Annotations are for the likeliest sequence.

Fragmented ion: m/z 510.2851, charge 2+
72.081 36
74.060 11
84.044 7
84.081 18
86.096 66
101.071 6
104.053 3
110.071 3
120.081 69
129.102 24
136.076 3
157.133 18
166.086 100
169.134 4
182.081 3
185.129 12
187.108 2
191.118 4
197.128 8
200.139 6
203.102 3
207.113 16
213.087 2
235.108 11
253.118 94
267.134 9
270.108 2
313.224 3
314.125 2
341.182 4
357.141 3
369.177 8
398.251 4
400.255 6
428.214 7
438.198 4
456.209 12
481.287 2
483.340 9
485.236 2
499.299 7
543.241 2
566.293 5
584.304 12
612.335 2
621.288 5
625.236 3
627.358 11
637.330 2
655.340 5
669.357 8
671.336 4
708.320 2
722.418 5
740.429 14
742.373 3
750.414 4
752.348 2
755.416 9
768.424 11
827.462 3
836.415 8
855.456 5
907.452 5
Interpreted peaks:
- 166.086: y1
- 499.299: b5
- 627.358: b6
- 755.416: b7
- 481.287: b5-H2O
- 157.133: internal AI-CO
- 185.129: internal AI
- 72.081: V immonium
- 84.044: Q-NH3 immonium
- 86.096: L/I immonium
- 101.071: Q immonium
- 120.081: F immonium
Peptide matches: {"RAISAQQVF": "60%", "RSSPKALNF": "30%"}
More than one peptide fits the precursor and some of the fragments.
Precursor neutral mass: 1018.556 Da

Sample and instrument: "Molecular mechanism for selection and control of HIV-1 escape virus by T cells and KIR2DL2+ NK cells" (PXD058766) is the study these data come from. The study covers Homo sapiens and Human immunodeficiency virus 1. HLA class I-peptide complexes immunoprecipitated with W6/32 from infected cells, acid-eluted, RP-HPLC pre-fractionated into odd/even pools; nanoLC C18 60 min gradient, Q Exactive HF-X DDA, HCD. No digest: the peptides were measured without adding a protease.